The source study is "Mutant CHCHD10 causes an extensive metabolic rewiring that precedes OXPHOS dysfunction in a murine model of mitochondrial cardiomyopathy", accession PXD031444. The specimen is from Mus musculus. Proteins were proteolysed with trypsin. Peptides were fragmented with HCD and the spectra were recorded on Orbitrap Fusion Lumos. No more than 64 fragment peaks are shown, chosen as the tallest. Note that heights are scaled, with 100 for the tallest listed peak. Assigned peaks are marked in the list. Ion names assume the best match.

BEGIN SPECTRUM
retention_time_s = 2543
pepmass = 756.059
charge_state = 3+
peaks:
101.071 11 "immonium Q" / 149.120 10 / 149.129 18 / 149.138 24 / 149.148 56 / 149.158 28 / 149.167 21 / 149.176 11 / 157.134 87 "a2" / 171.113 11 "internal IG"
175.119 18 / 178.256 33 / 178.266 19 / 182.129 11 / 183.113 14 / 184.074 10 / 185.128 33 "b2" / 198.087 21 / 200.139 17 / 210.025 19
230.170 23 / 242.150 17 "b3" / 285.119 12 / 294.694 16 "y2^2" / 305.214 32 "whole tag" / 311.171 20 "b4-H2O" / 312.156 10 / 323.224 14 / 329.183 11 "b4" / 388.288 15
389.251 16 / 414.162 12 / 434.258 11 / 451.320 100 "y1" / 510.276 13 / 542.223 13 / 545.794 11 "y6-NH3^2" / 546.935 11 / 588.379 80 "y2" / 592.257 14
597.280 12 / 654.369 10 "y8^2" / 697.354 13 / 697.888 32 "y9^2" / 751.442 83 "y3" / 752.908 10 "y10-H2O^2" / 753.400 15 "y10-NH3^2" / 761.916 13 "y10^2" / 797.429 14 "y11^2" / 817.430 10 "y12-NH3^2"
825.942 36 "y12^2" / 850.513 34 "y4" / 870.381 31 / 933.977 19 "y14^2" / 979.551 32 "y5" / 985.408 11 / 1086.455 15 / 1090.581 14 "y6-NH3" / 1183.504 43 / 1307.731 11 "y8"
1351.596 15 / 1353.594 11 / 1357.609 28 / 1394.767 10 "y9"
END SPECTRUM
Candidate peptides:
#1 AIGSASEGAQSSLQEVYHK[+304.2071] | 99%
Modifications: a TMTpro tag on K19 | Molecular formula: C91[13C]7H157N25[15N]2O34 | Calculated monoisotopic mass: 2265.1562 Da | Intensity explained: 53% | Protein: Proteasome subunit alpha type-5 (Psma5, Q9Z2U1) | Location: 169-187 | Protein's organism: Mus musculus | Order not shown by the fragments: A1-I2, S6-E7, S12-Q14